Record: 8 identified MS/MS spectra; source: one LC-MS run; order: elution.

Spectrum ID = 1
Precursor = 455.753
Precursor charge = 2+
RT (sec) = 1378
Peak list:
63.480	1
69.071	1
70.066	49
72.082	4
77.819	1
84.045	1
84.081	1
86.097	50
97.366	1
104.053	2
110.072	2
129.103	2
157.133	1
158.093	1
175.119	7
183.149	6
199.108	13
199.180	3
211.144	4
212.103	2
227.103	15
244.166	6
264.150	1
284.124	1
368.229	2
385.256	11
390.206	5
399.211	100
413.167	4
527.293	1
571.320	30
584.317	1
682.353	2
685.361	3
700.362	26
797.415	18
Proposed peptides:
1. IPEGEPIR | 0.99
Elemental formula: C40H67N11O13 | Species: Paracoccus denitrificans | Stretches of unproven order: G4-E5, P6-I7
Peaks accounted for:
- imm P, 70.066
- imm E-H2O, 84.045
- imm L/I, 86.097
- y1-NH3+, 158.093
- y1+, 175.119
- a2+, 183.149
- int. PE-CO, 199.108
- b2+, 211.144
- int. PE, 227.103
- int. PEG, 284.124
- y3-NH3+, 368.229
- y3+, 385.256
- y7-H2O++, 390.206
- y7++, 399.211
- int. PEGE, 413.167
- y5+, 571.320
- y6-H2O+, 682.353
- y6+, 700.362
- y7+, 797.415

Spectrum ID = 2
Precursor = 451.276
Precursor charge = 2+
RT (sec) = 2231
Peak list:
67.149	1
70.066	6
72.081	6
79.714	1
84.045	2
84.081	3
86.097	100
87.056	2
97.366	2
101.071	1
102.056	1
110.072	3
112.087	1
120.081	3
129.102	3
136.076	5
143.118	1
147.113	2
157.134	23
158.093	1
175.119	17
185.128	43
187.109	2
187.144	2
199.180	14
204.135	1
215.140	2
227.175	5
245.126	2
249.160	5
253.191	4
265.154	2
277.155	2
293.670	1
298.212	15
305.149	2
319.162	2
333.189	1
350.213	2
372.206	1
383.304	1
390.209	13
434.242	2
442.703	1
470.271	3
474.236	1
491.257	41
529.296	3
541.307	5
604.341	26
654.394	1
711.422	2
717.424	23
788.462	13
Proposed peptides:
1. IALITGASR | 0.99
Elemental formula: C39H72N12O12 | Species: Paracoccus denitrificans | Stretches of unproven order: A7-S8
Peaks accounted for:
- imm L/I, 86.097
- imm R-NH3, 112.087
- a2+, 157.134
- y1-NH3+, 158.093
- y1+, 175.119
- b2+, 185.128
- int. IT-CO, 187.144
- int. LI-CO, 199.180
- int. IT, 215.140
- int. LI, 227.175
- y2-NH3+, 245.126
- y6-H2O++, 293.670
- b3+, 298.212
- y3+, 333.189
- y7-H2O++, 350.213
- y4+, 390.209
- y5+, 491.257
- y6+, 604.341
- y7+, 717.424
- y8+, 788.462

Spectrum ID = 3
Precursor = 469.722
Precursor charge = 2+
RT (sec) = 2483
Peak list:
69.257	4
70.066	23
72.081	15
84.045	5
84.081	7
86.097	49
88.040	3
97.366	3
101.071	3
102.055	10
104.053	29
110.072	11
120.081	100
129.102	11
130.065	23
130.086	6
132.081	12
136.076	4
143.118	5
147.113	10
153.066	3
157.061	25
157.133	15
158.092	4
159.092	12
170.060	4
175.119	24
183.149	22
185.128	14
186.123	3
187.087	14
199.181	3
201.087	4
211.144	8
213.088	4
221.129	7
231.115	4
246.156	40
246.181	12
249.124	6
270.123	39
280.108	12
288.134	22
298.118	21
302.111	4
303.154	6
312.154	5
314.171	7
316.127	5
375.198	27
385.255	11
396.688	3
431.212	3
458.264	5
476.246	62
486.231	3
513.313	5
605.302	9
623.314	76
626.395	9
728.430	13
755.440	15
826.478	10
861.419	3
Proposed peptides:
1. EWFTEAR | 0.99
Elemental formula: C43H59N11O13 | Species: Paracoccus denitrificans | Stretches of unproven order: E1-W2
Peaks accounted for:
- imm E-H2O, 84.045
- a1+, 102.055
- imm F, 120.081
- y1-NH3+, 158.092
- imm W, 159.092
- y1+, 175.119
- int. EA, 201.087
- int. FT-CO, 221.129
- y2+, 246.156
- int. FT, 249.124
- a2+, 288.134
- b2-H2O+, 298.118
- y5-H2O++, 303.154
- b2+, 316.127
- y3+, 375.198
- y6-NH3++, 396.688
- y4+, 476.246
- y5-H2O+, 605.302
- y5+, 623.314
Further peaks fit a co-eluting peptide: LAELQPLR [z=2] - b2+ 185.128, b3+ 314.171, y3+ 385.255, y4+ 513.313, y5+ 626.395, y6+ 755.440, y7+ 826.478

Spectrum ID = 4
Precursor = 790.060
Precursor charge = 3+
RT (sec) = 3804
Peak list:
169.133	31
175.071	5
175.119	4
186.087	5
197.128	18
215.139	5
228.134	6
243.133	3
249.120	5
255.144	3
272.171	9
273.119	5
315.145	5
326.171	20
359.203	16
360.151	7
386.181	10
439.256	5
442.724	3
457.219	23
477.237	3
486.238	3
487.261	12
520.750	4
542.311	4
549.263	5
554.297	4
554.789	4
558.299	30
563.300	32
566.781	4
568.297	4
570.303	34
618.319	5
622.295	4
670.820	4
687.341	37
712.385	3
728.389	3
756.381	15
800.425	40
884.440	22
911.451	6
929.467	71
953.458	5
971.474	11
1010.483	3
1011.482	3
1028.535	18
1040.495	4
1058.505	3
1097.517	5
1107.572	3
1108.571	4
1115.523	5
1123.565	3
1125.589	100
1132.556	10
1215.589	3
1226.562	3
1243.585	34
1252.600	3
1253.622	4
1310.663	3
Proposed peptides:
1. TFHAIWQSSGQPVELEAQSPR | 0.99
Elemental formula: C105H158N30O33 | Species: Paracoccus denitrificans | Stretches of unproven order: T1-F2
Peaks accounted for:
- int. PV-CO, 169.133
- int. SS, 175.071
- y1+, 175.119
- int. GQ, 186.087
- int. PV, 197.128
- int. EL-CO, 215.139
- int. EL, 243.133
- b2+, 249.120
- y2-NH3+, 255.144
- y2+, 272.171
- int. SGQ, 273.119
- int. WQ, 315.145
- int. PVE, 326.171
- y3+, 359.203
- int. QSSG, 360.151
- b3+, 386.181
- int. PVEL, 439.256
- b7++, 442.724
- b4+, 457.219
- b8-H2O++, 477.237
- b8++, 486.238
- y4+, 487.261
- b9-H2O++, 520.750
- a5+, 542.311
- b10-H2O++, 549.263
- y10-H2O++, 554.297
- y10-NH3++, 554.789
- y5+, 558.299
- y10++, 563.300
- int. PVELE, 568.297
- b5+, 570.303
- y11-H2O++, 618.319
- b11++, 622.295
- b12++, 670.820
- y6+, 687.341
- a6+, 728.389
- b6+, 756.381
- y7+, 800.425
- b7+, 884.440
- y8-H2O+, 911.451
- y8+, 929.467
- b8-H2O+, 953.458
- b8+, 971.474
- y9+, 1028.535
- b9-H2O+, 1040.495
- b9+, 1058.505
- y10-H2O+, 1107.572
- y10-NH3+, 1108.571
- b10+, 1115.523
- y10+, 1125.589
- a11+, 1215.589
- b11-NH3+, 1226.562
- b11+, 1243.585
- y12+, 1310.663

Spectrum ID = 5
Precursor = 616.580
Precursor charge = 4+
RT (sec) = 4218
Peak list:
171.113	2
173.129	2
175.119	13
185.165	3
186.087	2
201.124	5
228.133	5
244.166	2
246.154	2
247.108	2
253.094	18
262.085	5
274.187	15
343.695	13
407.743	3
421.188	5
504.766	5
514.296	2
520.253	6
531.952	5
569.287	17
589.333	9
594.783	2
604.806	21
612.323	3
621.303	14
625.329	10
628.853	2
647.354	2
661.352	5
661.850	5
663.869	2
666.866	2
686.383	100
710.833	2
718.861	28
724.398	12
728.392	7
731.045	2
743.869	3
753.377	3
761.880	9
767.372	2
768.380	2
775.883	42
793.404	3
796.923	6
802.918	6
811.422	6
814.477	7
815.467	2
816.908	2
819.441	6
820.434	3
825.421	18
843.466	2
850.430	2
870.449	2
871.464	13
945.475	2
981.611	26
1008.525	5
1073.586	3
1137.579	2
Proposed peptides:
1. REPIEVFHEALDNVKPSVEVR | 0.99
Elemental formula: C109H175N31O34 | Species: Paracoccus denitrificans | Stretches of unproven order: R1-E5, S17-E19
Peaks accounted for:
- y1+, 175.119
- y2+, 274.187
- y6++, 343.695
- y7++, 407.743
- b8++, 504.766
- y9++, 514.296
- b9++, 569.287
- y5+, 589.333
- b10++, 604.806
- precursor-NH3++++, 612.323
- b5+, 625.329
- b11++, 661.352
- b11++ 13C, 661.850
- y12++, 663.869
- y6+, 686.383
- b12++, 718.861
- b6+, 724.398
- y13++, 728.392
- b13-NH3++, 767.372
- b13++, 775.883
- y14++, 796.923
- y7+, 814.477
- b14-NH3++, 816.908
- b14++, 825.421
- a7+, 843.466
- y15++, 870.449
- b7+, 871.464
- b8+, 1008.525

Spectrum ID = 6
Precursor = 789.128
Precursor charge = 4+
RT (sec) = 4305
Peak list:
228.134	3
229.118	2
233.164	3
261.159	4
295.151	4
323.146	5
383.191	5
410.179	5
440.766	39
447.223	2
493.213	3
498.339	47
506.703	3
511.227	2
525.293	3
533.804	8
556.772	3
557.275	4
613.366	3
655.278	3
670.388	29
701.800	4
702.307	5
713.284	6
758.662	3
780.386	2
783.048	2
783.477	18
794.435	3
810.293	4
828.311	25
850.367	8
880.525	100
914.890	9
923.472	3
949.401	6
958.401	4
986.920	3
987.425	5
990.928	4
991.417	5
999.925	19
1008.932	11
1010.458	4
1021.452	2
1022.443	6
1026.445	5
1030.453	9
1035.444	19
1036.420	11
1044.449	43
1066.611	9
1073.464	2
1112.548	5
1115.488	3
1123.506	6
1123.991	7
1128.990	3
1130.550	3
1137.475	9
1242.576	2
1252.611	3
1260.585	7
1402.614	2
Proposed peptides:
1. AGGHSTSDDPSAYRPAEESTAWPLGDPILR | 0.99
Elemental formula: C136H205N39O48 | Species: Paracoccus denitrificans | Stretches of unproven order: A1-H4, S7-D8, P10-S11, A12-R14, P15-E17, P27-R30
Peaks accounted for:
- a4+, 295.151
- b4+, 323.146
- int. PLGD, 383.191
- b5+, 410.179
- y8++, 440.766
- b6-H2O+, 493.213
- y4+, 498.339
- b11++, 506.703
- b6+, 511.227
- y9-NH3++, 525.293
- y9++, 533.804
- y5+, 613.366
- y6+, 670.388
- b14++, 701.800
- b14++ 13C, 702.307
- b8+, 713.284
- b22+++, 758.662
- y7+, 783.477
- b9-H2O+, 810.293
- b9+, 828.311
- b17++, 850.367
- y8+, 880.525
- b18++, 914.890
- b19-H2O++, 949.401
- b19++, 958.401
- b20-H2O++, 999.925
- b20++, 1008.932
- b21-H2O++, 1035.444
- b21++, 1044.449
- y9+, 1066.611

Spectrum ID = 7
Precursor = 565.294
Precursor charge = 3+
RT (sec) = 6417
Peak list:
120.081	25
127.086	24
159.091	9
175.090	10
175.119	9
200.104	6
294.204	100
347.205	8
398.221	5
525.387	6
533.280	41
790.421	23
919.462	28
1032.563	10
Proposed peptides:
1. AMFAQLLESGLWATR | 0.90
Elemental formula: C77H120N20O21S | Species: Paracoccus denitrificans | Stretches of unproven order: A1-L6, S9-L11, A13-T14
Peaks accounted for:
- imm F, 120.081
- imm W, 159.091
- a2+, 175.090
- y1+, 175.119
- int. AQ, 200.104
- y3+, 347.205
- y4+, 533.280
- y7+, 790.421
- y8+, 919.462
- y9+, 1032.563

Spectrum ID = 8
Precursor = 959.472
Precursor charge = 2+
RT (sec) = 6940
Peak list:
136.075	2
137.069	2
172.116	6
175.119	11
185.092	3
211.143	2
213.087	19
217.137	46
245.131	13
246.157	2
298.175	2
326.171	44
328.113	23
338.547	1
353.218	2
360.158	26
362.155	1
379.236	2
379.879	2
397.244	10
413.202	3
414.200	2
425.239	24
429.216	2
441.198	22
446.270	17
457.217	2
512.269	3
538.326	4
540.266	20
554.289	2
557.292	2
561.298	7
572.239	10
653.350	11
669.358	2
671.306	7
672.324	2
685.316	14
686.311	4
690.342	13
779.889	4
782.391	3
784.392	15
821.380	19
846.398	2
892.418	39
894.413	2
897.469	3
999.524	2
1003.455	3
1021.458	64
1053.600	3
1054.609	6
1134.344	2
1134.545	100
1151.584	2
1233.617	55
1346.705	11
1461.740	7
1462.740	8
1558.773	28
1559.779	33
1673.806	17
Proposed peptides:
1. MIDPDLVIEAMEDSLAR | 0.99
Elemental formula: C81H136N20O29S2 | Species: Paracoccus denitrificans | Stretches of unproven order: M1-I2, S14-L15
Peaks accounted for:
- y1+, 175.119
- int. DP-CO, 185.092
- int. DP, 213.087
- a2+, 217.137
- b2+, 245.131
- y2+, 246.157
- int. IDP, 326.171
- int. DPD, 328.113
- b3+, 360.158
- int. PDLV, 425.239
- a4+, 429.216
- int. IDPD, 441.198
- y4+, 446.270
- b4+, 457.217
- int. PDLVI, 538.326
- y5+, 561.298
- b5+, 572.239
- y6-H2O+, 672.324
- b6+, 685.316
- y6+, 690.342
- y14++, 779.889
- b7+, 784.392
- y7+, 821.380
- y8+, 892.418
- b8+, 897.469
- y9-H2O+, 1003.455
- y9+, 1021.458
- y10+, 1134.545
- y11+, 1233.617
- y12+, 1346.705
- y13+, 1461.740
- y13+ 13C, 1462.740
- y14+, 1558.773
- y14+ 13C, 1559.779
- y15+, 1673.806

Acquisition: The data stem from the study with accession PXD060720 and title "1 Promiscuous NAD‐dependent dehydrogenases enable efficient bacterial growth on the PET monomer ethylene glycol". The sample was prepared from Paracoccus denitrificans SD1. The sample: material: cells. Proteins were subjected to digestion with trypsin. Peptides were fragmented with HCD and the spectra were recorded on Orbitrap Exploris 480.